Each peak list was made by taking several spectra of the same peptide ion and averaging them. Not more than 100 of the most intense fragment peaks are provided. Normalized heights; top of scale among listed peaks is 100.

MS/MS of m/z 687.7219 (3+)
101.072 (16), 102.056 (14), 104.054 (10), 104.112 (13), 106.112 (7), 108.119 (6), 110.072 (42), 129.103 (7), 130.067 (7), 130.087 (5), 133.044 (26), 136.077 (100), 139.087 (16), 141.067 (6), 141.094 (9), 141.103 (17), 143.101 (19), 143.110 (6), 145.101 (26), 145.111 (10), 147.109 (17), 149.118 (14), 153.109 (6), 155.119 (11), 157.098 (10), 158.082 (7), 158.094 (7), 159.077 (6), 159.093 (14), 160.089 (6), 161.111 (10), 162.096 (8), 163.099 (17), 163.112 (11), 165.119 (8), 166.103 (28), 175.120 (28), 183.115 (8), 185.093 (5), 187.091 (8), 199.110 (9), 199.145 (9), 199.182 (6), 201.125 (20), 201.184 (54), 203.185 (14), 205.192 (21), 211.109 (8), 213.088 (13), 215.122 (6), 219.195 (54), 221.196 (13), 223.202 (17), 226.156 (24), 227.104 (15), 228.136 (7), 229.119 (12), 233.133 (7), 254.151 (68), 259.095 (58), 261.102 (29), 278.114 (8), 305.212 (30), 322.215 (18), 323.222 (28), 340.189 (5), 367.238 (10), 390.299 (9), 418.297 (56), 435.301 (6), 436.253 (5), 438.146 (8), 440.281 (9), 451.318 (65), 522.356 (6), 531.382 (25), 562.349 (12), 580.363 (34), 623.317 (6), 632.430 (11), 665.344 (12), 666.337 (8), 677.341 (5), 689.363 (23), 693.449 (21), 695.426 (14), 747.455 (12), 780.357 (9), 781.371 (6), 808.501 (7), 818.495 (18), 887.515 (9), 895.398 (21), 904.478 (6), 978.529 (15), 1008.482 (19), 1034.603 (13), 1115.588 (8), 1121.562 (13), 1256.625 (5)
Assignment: (+304.21)-ILTN(+0.98)AC(+57.02)YNLLEK(+304.21) (very strong, 99%)
Molecular formula: C78[13C]14H153N21[15N]2O27S; Intensity explained: 27%; Taxon: Escherichia coli; Order taken from the database: Y7-L9
Fragment matches: 451.318 -> y1, 580.363 -> y2, 693.449 -> y3, 418.297 -> b1, 531.382 -> b2, 632.430 -> b3, 747.455 -> b4, 818.495 -> b5, 978.529 -> b6, 562.349 -> y2-H2O, 390.299 -> a1, 438.146 -> C(+57.02)YN internal, 102.056 -> E immonium, 133.044 -> C(cam) immonium, 136.077 -> Y immonium, 305.212 -> cleaved tag

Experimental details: Species sampled: Escherichia coli. MS2 fragmentation method: HCD.